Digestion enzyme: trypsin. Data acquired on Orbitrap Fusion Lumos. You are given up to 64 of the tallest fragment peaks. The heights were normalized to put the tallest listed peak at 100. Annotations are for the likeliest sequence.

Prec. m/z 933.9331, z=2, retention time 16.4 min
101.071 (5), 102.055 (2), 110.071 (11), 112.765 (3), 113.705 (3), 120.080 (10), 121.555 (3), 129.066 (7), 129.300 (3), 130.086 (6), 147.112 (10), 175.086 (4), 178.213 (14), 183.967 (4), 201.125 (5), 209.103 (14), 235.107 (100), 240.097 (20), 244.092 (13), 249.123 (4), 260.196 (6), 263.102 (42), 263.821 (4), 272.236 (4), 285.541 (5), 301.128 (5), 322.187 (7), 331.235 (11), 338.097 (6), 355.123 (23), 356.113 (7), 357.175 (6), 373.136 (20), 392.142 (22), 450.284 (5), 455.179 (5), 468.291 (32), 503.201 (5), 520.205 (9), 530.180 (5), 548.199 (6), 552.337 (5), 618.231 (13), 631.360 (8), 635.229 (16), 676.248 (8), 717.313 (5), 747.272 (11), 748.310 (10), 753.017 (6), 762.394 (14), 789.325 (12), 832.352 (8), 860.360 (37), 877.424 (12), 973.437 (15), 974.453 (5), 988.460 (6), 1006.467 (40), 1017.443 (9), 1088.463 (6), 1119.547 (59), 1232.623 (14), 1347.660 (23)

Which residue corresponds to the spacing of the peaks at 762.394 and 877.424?
Observed difference: 115.030. Matching residue: aspartate (D). Residue mass: 115.027.

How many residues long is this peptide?
15 residues in total.

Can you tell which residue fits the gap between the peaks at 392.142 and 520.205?
The observed gap, 128.063, agrees with the residue mass of glutamine (Q), 128.059.

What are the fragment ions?
147.11,y1
260.20,y2
331.24,y3
468.29,y4
631.36,y5
762.39,y6
877.42,y7
1006.47,y8
1119.55,y9
1232.62,y10
1347.66,y11
263.10,b2
392.14,b3
520.21,b4
635.23,b5
748.31,b6
130.09,y1-NH3
450.28,y4-H2O
988.46,y8-H2O
235.11,a2
209.10,internal-HA
244.09,internal-QD
301.13,internal-YH
322.19,internal-HAI
355.12,internal-EQD-H2O
357.18,internal-QDI
373.14,internal-EQD
101.07,imm Q
102.06,imm E
110.07,imm H
120.08,imm F

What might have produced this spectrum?
DFEQDILEDMYHAIK
ID confidence: near certain
Other contenders: none found